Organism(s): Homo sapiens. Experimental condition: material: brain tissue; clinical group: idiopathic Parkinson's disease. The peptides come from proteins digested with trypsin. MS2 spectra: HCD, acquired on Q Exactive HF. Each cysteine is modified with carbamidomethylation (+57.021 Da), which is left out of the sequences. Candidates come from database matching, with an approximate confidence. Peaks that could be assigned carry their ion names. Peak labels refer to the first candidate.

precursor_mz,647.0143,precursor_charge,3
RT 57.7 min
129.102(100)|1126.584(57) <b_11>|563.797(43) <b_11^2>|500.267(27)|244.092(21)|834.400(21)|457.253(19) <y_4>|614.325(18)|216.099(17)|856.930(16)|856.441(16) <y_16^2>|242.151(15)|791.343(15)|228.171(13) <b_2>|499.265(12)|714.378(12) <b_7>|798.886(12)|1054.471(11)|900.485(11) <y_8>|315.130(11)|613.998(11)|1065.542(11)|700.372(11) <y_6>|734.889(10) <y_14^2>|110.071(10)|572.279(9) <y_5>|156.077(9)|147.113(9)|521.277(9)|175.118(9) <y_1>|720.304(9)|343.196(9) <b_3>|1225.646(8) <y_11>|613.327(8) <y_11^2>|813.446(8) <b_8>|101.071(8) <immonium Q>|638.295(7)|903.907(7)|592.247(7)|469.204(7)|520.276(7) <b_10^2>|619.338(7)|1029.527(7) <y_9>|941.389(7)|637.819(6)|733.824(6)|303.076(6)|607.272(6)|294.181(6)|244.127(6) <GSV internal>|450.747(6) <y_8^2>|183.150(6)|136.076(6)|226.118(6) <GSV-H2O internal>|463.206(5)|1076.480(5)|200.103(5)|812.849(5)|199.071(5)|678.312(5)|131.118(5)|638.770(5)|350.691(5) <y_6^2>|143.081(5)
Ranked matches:
- VKDQGSVVPESLKDQGPR, 99%
Modifications: none | Theoretical neutral mass: 1938.0171 Da | Precursor error: +2.1 ppm | Organism: Homo sapiens | Precursor neutral mass: 1938.021 Da